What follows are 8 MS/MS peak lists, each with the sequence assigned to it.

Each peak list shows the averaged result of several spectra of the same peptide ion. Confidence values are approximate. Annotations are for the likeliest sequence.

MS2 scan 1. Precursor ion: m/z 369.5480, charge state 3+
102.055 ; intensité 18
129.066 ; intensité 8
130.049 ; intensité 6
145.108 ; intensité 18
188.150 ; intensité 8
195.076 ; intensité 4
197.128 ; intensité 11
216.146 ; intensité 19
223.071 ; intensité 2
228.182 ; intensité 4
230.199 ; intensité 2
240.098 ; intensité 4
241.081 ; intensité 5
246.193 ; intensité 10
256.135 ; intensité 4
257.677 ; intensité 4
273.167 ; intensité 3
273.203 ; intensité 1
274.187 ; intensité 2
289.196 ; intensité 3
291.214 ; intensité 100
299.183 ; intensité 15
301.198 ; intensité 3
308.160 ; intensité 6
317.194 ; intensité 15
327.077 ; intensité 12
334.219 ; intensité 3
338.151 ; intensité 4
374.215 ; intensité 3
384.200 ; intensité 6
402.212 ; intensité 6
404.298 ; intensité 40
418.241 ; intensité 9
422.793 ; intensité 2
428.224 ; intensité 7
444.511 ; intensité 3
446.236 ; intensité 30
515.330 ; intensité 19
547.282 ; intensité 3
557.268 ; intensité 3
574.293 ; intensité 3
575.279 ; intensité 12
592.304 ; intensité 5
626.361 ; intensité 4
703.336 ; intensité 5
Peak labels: y1 +K[+144.1021] = 291.214, y2 +L = 404.298, b1 +[+144.1021]-A = 216.146, b2 +T = 317.194, b3 +E = 446.236, b4 +E = 575.279, b5 +Q = 703.336, y1-H2O = 273.203, y1-NH3 = 274.187, y3-NH3 = 515.330, b2-H2O = 299.183, b3-H2O = 428.224, b4-H2O = 557.268, a1 = 188.150, a2 = 289.196, a3 = 418.241, a4 = 547.282, imm E = 102.055, cleaved tag = 145.108
Potential peptides:
  [+144.1021]-ATEEQLK[+144.1021] (confidence 99%)
Mods: an iTRAQ 4-plex tag on the N-terminus and an iTRAQ 4-plex tag on K7

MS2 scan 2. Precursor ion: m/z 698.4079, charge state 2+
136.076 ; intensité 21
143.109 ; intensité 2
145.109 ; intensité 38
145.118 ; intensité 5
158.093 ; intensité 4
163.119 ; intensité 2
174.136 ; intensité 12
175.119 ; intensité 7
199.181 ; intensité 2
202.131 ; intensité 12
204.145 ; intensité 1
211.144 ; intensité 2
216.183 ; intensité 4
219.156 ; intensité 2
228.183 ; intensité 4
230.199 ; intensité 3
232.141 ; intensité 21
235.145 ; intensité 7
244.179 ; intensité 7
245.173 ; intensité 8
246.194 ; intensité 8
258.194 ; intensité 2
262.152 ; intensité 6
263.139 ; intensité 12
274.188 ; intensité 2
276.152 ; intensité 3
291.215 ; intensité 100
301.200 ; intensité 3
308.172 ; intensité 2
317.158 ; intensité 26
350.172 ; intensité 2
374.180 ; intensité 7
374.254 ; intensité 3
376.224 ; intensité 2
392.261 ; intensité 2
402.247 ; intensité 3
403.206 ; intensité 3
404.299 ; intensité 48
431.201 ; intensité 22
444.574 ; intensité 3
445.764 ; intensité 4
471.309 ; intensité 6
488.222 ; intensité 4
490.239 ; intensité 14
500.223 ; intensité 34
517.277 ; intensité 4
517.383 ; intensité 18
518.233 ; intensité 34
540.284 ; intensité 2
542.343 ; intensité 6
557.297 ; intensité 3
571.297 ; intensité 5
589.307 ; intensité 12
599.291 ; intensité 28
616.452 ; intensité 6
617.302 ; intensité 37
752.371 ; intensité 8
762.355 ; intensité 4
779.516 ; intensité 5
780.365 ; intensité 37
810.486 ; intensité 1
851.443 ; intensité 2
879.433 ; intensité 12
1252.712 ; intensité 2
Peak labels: y1 +K[+144.1021] = 291.215, y2 +I = 404.299, y3 +L = 517.383, y4 +V = 616.452, y5 +Y = 779.516, b1 +[+144.1021]-G = 202.131, b2 +D = 317.158, b3 +G = 374.180, b4 +G = 431.201, b5 +S = 518.233, b6 +V = 617.302, b7 +Y = 780.365, b8 +V = 879.433, y1-NH3 = 274.188, b5-H2O = 500.223, b6-H2O = 599.291, b7-H2O = 762.355, a1 = 174.136, a4 = 403.206, a5 = 490.239, a6 = 589.307, a7 = 752.371, a8 = 851.443, internal VY-CO = 235.145, internal VY = 263.139, internal SVY = 350.172, internal YVL = 376.224, imm Y = 136.076, cleaved tag = 145.109
Potential peptides:
  [+144.1021]-GDGGSVYVLIK[+144.1021] (confidence 99%)
Mods: an iTRAQ 4-plex tag on the N-terminus and an iTRAQ 4-plex tag on K11

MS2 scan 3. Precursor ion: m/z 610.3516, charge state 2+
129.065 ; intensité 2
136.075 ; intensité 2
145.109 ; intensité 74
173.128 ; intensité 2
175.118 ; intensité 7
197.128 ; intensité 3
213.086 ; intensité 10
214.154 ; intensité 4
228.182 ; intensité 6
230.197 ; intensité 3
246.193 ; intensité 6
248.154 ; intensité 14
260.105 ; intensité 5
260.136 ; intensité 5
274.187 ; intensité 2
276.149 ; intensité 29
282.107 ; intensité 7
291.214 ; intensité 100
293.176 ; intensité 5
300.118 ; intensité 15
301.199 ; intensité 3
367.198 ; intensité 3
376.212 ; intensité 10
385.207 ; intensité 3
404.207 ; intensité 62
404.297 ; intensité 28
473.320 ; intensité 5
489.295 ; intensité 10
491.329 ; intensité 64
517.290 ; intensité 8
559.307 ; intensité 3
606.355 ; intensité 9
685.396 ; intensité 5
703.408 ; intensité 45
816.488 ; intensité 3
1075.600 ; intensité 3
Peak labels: y1 +K[+144.1021] = 291.214, y2 +L = 404.297, y3 +S = 491.329, y4 +D = 606.355, y5 +P = 703.408, y6 +I = 816.488, b1 +[+144.1021]-M = 276.149, b2 +Q = 404.207, b3 +I = 517.290, y1-NH3 = 274.187, y3-H2O = 473.320, y5-H2O = 685.396, a1 = 248.154, a2 = 376.212, a3 = 489.295, internal PD = 213.086, internal PDS-H2O = 282.107, internal PDS = 300.118, cleaved tag = 145.109
Potential peptides:
  [+144.1021]-MQIPDSLK[+144.1021] (confidence 99%)
Mods: an iTRAQ 4-plex tag on the N-terminus and an iTRAQ 4-plex tag on K8

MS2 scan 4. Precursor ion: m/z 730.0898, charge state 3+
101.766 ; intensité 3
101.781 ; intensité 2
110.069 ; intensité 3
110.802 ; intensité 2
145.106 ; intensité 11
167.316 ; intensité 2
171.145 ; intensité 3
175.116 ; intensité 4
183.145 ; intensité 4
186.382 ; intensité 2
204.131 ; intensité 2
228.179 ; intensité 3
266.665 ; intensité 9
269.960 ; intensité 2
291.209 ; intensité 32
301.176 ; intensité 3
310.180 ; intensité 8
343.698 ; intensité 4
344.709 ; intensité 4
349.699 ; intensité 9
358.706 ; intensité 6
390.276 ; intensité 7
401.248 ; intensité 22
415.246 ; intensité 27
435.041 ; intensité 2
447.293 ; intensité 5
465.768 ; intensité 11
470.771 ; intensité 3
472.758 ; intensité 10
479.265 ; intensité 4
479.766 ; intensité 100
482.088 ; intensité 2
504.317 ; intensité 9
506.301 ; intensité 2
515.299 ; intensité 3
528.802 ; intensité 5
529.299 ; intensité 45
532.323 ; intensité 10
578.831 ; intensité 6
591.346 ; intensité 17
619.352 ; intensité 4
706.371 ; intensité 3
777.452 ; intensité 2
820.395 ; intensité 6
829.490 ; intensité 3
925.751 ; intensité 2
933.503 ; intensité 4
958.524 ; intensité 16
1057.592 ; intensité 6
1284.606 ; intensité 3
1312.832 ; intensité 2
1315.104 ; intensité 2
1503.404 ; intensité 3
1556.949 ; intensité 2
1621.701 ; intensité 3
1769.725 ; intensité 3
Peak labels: y1 +K[+144.1021] = 291.209, y2 +V = 390.276, y3 +G = 447.293, y4 +G = 504.317, y5 +S = 591.346, y6 +D = 706.371, y8 +LN = 933.503, b2 +[+144.1021]-K[+144.1021]D = 532.323, b2^2 = 266.665, b3 +S = 619.352, b3^2 = 310.180, b4^2 +P = 358.706, b5 +L = 829.490, b5^2 = 415.246, b6 +E = 958.524, b6^2 = 479.766, b7 +V = 1057.592, b7^2 = 529.299, b8^2 +V = 578.831, b2-NH3 = 515.299, b3-H2O^2 = 301.176, b4-H2O^2 = 349.699, cleaved tag = 145.106
Potential peptides:
  [+144.1021]-K[+144.1021]DSPLEVVVLNDSGGVK[+144.1021] (confidence 99%)
Mods: an iTRAQ 4-plex tag on the N-terminus, an iTRAQ 4-plex tag on K1 and an iTRAQ 4-plex tag on K17

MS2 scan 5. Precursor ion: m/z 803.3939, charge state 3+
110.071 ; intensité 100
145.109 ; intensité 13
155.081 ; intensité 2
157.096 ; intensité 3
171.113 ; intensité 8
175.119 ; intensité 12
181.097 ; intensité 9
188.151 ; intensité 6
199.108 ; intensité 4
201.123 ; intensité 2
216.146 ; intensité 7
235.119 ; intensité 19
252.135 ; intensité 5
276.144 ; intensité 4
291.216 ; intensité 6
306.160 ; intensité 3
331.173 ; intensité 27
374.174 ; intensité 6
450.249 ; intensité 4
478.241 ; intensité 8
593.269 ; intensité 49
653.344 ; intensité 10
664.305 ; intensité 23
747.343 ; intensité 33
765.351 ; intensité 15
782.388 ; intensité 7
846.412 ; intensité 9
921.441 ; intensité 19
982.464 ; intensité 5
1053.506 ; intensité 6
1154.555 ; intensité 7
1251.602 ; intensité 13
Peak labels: y1 +R = 175.119, y2 +M = 306.160, y5 +FVT = 653.344, y6 +E = 782.388, y8 +AE = 982.464, y9 +A = 1053.506, y10 +T = 1154.555, y11 +P = 1251.602, b1 +[+144.1021]-A = 216.146, b2 +D = 331.173, b3 +F = 478.241, b4 +D = 593.269, b5 +A = 664.305, b6 +T = 765.351, b8 +VG = 921.441, b6-H2O = 747.343, b7-H2O = 846.412, a1 = 188.151, a3 = 450.249, internal VG = 157.096, internal PT-CO = 171.113, internal PT-H2O = 181.097, internal PT = 199.108, internal TV = 201.123, internal HP = 235.119, imm H = 110.071, cleaved tag = 145.109
Potential peptides:
  [+144.1021]-ADFDATVGVHPTAAEEFVTMR (confidence 99%)
Mods: an iTRAQ 4-plex tag on the N-terminus

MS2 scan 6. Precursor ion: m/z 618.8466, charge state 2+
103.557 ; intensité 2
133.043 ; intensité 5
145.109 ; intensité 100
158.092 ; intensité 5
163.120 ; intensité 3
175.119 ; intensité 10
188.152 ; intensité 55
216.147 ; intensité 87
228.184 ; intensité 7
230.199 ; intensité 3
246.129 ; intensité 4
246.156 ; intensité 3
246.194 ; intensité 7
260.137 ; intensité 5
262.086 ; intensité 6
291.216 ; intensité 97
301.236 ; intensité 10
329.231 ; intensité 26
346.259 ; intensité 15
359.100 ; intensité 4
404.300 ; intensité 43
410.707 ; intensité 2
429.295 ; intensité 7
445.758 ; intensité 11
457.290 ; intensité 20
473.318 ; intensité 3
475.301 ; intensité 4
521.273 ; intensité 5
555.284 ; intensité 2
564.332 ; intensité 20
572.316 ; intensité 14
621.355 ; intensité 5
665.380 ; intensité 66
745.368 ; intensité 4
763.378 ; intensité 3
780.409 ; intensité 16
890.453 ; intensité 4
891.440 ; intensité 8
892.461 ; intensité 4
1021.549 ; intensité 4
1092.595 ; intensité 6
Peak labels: y1 +K[+144.1021] = 291.216, y2 +L = 404.300, y3 +C[+57.0215] = 564.332, y4 +T = 665.380, y5 +N[+0.9840] = 780.409, y7 +LQ = 1021.549, b1 +[+144.1021]-A = 216.147, b2 +L = 329.231, b3 +Q = 457.290, b4 +N[+0.9840] = 572.316, y5-NH3 = 763.378, y6-H2O = 890.453, y6-NH3 = 891.440, a1 = 188.152, a2 = 301.236, a3 = 429.295, internal TC[+57.0215] = 262.086, imm C(cam) = 133.043, cleaved tag = 145.109
Potential peptides:
  [+144.1021]-ALQN[+0.9840]TC[+57.0215]LK[+144.1021] (confidence 99%)
Mods: an iTRAQ 4-plex tag on the N-terminus, deamidation on N4, carbamidomethylation on C6 and an iTRAQ 4-plex tag on K8

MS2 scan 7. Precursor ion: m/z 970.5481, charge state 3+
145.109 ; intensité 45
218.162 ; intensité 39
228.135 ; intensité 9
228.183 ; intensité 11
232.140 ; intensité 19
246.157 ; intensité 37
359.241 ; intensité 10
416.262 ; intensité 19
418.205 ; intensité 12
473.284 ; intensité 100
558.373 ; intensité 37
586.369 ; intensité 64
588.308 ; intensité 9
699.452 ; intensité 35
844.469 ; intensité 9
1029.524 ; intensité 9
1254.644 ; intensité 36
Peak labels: y2 +GR = 232.140, y4 +GE = 418.205, y6 +AV = 588.308, y11 = 1029.524, y13 +PQ = 1254.644, b1 +[+144.1021]-T = 246.157, b2 +L = 359.241, b3 +G = 416.262, b4 +G = 473.284, b5 +I = 586.369, b6 +L = 699.452, a1 = 218.162, a5 = 558.373, internal LGG = 228.135, cleaved tag = 145.109
Potential peptides:
  [+144.1021]-TLGGILLPSTAQSK[+144.1021]PQGGEVVAVGEGR (confidence 90%)
Mods: an iTRAQ 4-plex tag on the N-terminus and an iTRAQ 4-plex tag on K14

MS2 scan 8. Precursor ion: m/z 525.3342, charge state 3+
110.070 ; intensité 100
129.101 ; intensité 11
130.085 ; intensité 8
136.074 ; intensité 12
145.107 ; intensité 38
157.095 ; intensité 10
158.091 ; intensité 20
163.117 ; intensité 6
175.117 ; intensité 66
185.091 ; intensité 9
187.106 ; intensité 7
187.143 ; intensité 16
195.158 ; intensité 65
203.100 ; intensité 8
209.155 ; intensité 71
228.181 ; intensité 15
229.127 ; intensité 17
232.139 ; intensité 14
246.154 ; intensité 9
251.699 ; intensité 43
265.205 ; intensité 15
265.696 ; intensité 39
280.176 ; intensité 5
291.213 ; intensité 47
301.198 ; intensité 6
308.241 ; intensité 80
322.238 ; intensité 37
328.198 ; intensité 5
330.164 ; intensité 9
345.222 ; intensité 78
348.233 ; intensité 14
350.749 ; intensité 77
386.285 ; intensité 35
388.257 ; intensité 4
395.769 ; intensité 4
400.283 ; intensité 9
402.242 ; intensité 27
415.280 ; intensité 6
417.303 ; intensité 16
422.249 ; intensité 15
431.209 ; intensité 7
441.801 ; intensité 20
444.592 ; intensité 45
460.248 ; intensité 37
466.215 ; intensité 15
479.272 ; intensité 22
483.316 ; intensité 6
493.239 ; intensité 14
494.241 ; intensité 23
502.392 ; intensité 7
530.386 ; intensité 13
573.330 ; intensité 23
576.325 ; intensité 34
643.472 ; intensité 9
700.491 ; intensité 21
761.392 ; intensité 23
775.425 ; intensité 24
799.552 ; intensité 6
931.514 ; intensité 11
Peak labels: y1 +R = 175.117, y2 +A = 246.154, y3 +V = 345.222, y4 +D = 460.248, y5 +L = 573.330, y7 +TT = 775.425, y9 +GV = 931.514, b1 +[+144.1021]-K[+144.1021] = 417.303, b1^2 = 209.155, b2 +L = 530.386, b2^2 = 265.696, b3 +L = 643.472, b3^2 = 322.238, b4 +G = 700.491, b4^2 = 350.749, b5 +V = 799.552, b5^2 = 400.283, y1-NH3 = 158.091, y2-NH3 = 229.127, y3-NH3 = 328.198, b6-H2O^2 = 441.801, a2 = 502.392, internal GV-CO = 129.101, internal GV = 157.095, internal TT-H2O = 185.091, internal TT = 203.100, internal TLD = 330.164, internal TTLD = 431.209, cleaved tag = 145.107
Potential peptides:
  [+144.1021]-K[+144.1021]LLGVTTLDVAR (confidence 99%)
Mods: an iTRAQ 4-plex tag on the N-terminus and an iTRAQ 4-plex tag on K1

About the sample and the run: Species of origin: Arabidopsis thaliana. Fragmentation mode: HCD.